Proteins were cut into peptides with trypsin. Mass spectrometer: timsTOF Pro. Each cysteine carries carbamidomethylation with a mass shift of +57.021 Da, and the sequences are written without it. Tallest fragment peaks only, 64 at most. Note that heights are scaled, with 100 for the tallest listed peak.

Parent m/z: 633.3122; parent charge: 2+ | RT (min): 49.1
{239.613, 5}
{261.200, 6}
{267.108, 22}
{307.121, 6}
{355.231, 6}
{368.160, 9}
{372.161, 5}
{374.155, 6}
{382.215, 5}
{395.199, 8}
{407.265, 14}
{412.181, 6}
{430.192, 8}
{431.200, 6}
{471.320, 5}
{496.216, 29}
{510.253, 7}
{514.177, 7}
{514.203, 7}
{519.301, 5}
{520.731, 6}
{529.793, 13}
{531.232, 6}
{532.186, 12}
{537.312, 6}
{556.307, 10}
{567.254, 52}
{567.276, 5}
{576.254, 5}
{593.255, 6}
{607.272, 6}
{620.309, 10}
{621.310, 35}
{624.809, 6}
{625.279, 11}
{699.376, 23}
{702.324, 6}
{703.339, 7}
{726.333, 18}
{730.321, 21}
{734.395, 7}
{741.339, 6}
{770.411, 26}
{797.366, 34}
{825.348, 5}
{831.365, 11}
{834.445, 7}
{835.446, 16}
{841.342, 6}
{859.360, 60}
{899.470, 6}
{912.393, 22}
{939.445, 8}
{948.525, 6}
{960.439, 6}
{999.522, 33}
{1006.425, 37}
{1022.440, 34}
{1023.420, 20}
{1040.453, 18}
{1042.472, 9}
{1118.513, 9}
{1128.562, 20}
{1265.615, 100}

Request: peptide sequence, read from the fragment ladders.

The precursor, m/z 633.3122 with charge state 2+, has neutral mass 1264.610 Da.

Reading the y ions from the C-terminus, with water plus a proton (19.018) as the start:
y ion 407.265: +388.247 = a gap (residues unknown)
y ion 699.376: +292.111 = a mass that would fit E + Y
y ion 770.411: +71.035 = A
y ion 999.522: +229.111 = a mass that would fit Q + T
y ion 1128.562: +129.040 = E
Going from the last y ion to the whole peptide (MH+): 137.06 = H

b-ion series, N-terminus onward, starting at 1.007 (a proton):
b2 267.108: +266.101 = a mass that would fit E + H
b3 368.160: +101.052 = T
b4 496.216: +128.056 = Q
b5 567.254: +71.038 = A
b6 730.321: +163.067 = Y
b7 859.360: +129.039 = E
b8 1006.425: +147.065 = F
The whole peptide (MH+ - H2O) lies 241.18 above the last b ion, matching a mass that would fit K + L/I

Together the steps give HETQAYEF[gap 241.18], with each open stretch written as its mass.

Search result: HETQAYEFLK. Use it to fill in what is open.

241.18: LK, 241.179 by calculation
The peptide's calculated mass is 1264.609 Da.

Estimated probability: 99%
Peak labels: b2 267.108, b3 368.160, y3 407.265, ETQA internal 430.192, b4 496.216, b5 567.254, prec-17^2+ 624.809, y5 699.376, a6 702.324, b6 730.321, y6 770.411, a7 831.365, b7-18 841.342, b7 859.360, y8 999.522, b8 1006.425, y9 1128.562, prec 1265.615
Likely interfering peptide: LLQDATDEYAK (2+), giving y6 726.333, y7 797.366, y8 912.393, y9 1040.453